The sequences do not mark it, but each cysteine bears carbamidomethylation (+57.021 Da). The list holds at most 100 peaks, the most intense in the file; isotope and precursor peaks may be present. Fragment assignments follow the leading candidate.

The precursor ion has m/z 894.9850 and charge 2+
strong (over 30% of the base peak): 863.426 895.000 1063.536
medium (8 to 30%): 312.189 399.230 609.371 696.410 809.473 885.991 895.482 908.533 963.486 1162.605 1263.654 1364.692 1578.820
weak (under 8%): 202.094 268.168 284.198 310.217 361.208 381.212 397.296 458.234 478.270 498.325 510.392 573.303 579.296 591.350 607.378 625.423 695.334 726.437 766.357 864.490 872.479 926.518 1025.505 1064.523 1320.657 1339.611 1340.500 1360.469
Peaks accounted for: 695.33 y(5), 766.36 y(6), 863.43 y(7), 1063.54 y(9), 1162.61 y(10), 1263.65 y(11), 1364.69 y(12), 1578.82 y(14), 312.19 b(3), 726.44 b(7), 609.37 b(6)-H2O, 809.47 b(8)-H2O, 908.53 b(9)-H2O, 284.20 a(3), 885.99 precursor-H2O++, 268.17 int. VPA
Ranking: {"LPTITTVTVPAGYNWR": 0.99}
Modifications: none
Calculated monoisotopic mass: 1787.9570 Da
Mass error: -0.9 ppm
Bond coverage: 9 of 15
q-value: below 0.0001
Organism: Mus musculus
Order not shown by the fragments: L1-P2, T8-V9, G12-R16

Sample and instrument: Species sampled: Mus musculus. Protease: trypsin. Instrument | TripleTOF 5600.